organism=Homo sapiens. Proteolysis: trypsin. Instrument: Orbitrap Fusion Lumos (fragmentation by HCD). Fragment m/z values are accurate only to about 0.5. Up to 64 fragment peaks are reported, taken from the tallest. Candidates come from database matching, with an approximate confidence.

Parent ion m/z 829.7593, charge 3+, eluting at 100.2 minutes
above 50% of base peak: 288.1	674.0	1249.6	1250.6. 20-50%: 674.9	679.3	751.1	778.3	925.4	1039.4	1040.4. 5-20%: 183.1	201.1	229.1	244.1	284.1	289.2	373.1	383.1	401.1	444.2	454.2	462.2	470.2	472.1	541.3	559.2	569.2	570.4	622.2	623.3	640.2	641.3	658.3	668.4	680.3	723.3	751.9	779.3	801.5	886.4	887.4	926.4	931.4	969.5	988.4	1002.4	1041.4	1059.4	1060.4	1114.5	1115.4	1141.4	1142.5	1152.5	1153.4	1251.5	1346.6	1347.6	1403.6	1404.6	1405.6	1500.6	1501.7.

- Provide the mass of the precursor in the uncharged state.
  Computed: 2486.256 Da. Method: (m/z − 1.00728) × 3.

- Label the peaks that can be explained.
  y2 +IR 288.1, y5 +FED 679.3, y6 +V 778.3, y7 +F 925.4, y8 +N 1039.4, y9 +I 1152.5, y10 +P 1249.6, y11 +P 1346.6, y11²⁺ 674.0, y12 +G 1403.6, y13 +P 1500.6, y13²⁺ 751.1, y14²⁺ +T 801.5, b4 373.1, b5 +V 472.1, b6 +S 559.2, b7 +V 658.3, b9 +LD 886.4, b12 +TPG 1141.4, b14²⁺ +PP 668.4, b7-H2O 640.2, a3 244.1, b5-H2O or y7-H2O²⁺ 454.2, b19-H2O²⁺ or b10-H2O 969.5, b7-H2O 13C 641.3, y5 13C 680.3, y6 13C 779.3, y7 13C 926.4, y8 13C 1040.4, b12 13C 1142.5, y9 13C 1153.4, y10 13C 1250.6, y11 13C 1347.6, y12 13C 1404.6

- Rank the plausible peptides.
  * APCTVSVLDTPGPPINFVFEDIR [confident]

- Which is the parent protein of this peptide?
  Titin (TTN, Q8WZ42), residues 15719 to 15741.

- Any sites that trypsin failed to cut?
  None.

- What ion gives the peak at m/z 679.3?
  The ion at m/z 679.3 is y5, corresponding to the last 5 residues (FEDIR), charge 1+.